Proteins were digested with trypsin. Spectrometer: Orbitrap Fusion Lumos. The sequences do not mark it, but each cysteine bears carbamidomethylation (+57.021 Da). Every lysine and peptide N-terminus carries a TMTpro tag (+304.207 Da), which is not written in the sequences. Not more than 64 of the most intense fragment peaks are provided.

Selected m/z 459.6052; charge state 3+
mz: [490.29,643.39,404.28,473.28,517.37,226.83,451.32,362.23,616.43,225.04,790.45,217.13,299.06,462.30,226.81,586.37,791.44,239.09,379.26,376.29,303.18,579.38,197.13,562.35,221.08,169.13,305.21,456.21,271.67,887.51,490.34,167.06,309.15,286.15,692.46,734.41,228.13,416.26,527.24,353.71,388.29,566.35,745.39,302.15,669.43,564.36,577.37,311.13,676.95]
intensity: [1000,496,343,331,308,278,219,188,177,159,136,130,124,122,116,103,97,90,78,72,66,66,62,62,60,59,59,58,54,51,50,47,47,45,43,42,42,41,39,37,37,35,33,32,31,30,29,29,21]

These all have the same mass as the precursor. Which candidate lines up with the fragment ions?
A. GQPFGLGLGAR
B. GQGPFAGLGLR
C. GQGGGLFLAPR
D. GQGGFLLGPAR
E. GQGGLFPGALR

Choice A, GQPFGLGLGAR.

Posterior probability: 99%
What each peak is:
490.29  b(2)
643.39  y(7)
473.28  y(5)
362.23  b(1)
790.45  y(8)
462.30  a(2)
586.37  y(6)
791.44  b(5)
303.18  y(3)
305.21  intact tag
887.51  y(9)
286.15  y(3)-NH3
734.41  b(4)
228.13  int(GLG)
416.26  y(4)
302.15  int(PFG)